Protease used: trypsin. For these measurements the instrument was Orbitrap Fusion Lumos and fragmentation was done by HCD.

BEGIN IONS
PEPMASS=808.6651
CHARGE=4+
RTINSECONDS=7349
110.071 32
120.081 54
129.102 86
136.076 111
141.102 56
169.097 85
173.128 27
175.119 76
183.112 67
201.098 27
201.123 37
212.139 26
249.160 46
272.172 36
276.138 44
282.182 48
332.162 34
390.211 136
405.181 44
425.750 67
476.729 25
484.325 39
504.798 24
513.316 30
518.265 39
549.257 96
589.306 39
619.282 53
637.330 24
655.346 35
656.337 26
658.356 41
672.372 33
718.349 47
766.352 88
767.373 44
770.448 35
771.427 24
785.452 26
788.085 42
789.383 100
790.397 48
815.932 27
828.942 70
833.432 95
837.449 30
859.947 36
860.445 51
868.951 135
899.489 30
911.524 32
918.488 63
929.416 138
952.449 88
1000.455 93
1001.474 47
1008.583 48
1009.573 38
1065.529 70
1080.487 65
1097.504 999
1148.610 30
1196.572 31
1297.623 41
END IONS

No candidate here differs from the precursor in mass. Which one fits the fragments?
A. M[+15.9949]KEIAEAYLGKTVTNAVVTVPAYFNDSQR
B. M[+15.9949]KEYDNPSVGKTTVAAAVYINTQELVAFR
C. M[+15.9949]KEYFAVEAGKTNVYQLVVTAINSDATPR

A.

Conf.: almost certain
Interpreted peaks: 1097.50 is y9 | 929.42 is y7 | 390.21 is y3 | 868.95 is b16(2+) | 136.08 is Y immonium | 789.38 is b7 | 549.26 is y9(2+) | 833.43 is b15(2+) | 1000.46 is y8 | 952.45 is b8 | 766.35 is y6 | 169.10 is int PA | 175.12 is y1 | 1065.53 is b9 | 183.11 is int TV-18 | 1080.49 is y9-17 | 918.49 is b17(2+) | 141.10 is int PA-28 | 120.08 is F immonium | 619.28 is y5 | 860.45 is b16-17(2+) | 718.35 is b6 | 405.18 is b3 | 276.14 is b2 | 1297.62 is y11 | 589.31 is b5 | 518.27 is b4 | 201.12 is int TV | 859.95 is b16-18(2+) | 332.16 is int PAY | 1196.57 is y10 | 173.13 is int TV-28 | 212.14 is b2-64 | 476.73 is b8(2+)